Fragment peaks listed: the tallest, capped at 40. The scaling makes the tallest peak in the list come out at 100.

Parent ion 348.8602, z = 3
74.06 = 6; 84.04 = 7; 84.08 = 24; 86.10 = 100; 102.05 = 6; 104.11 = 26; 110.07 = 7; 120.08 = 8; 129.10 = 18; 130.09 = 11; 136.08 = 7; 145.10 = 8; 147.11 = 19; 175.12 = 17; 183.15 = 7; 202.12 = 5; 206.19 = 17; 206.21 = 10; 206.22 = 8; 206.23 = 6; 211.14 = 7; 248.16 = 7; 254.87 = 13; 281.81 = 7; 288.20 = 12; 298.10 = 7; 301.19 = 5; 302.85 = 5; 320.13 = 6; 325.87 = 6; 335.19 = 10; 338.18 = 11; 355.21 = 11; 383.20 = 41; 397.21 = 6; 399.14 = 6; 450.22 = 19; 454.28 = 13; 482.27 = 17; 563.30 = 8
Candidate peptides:
#1 (+26.02)-RAEVLDSTK (prob. 0.85)
#2 anything else (prob. 0.15)
Precursor mass error: -2.2 ppm
Explained intensity: 59%
Cleavages seen: 6 of 8
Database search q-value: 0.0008
Protein: Cytochrome b-c1 complex subunit Rieske, mitochondrial (Uqcrfs1, Q9CR68)
Location: 93-101
Precursor neutral mass: 1043.559 Da
Peaks accounted for: y1(2+) at 74.06, imm. E-H2O at 84.04, imm. K-NH3 at 84.08, imm. L/I at 86.10, imm. E at 102.05, y1-H2O at 129.10, y1-NH3 at 130.09, y1 at 147.11, y2 at 248.16, y3 at 335.19, a3 at 355.21, b3 at 383.20, y4 at 450.22, a4 at 454.28, b4 at 482.27, y5 at 563.30

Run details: Species sampled: Mus musculus. Digest: trypsin. Mass spectrometer: Q Exactive. Fragmentation method: HCD.